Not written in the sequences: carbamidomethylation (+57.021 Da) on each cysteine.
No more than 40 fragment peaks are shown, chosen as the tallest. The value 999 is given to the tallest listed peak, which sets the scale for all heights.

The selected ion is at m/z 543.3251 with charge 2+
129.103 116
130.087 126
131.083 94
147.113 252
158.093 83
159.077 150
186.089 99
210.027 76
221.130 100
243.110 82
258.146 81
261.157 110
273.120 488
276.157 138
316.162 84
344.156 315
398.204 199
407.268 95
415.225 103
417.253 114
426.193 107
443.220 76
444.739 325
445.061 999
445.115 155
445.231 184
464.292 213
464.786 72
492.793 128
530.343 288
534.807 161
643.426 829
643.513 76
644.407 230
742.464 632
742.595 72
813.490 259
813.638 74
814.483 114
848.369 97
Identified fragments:
y1-H2O: 129.103
y1-NH3: 130.087
a2: 131.083
y1: 147.113
NA-CO internal: 158.093
b2: 159.077
NA internal: 186.089
GNA internal: 243.110
y3: 261.157
b3: 273.120
a4: 316.162
b4: 344.156
y8^2+: 407.268
a5: 415.225
y4: 417.253
b5-NH3: 426.193
b5: 443.220
y9^2+: 464.292
y9^2+ isotope: 464.786
y10^2+: 492.793
y5: 530.343
parent-NH3^2+: 534.807
y6: 643.426
Proposed sequence: TGNAVILRGGK [high]
Modifications: none
Precursor mass error: +0.3 ppm
Intensity explained: 52%
Cleavages seen: 9 of 10
Source protein: Gamma-glutamyl phosphate reductase (proA, Q8X7N4)
Position in protein: 136-146
Species: Escherichia coli
Stretches of unproven order: none

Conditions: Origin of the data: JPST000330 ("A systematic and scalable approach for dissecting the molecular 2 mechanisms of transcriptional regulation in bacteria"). The sample originates from Escherichia coli. The sample was digested using trypsin. How were the spectra acquired? On LTQ Orbitrap Elite, using HCD.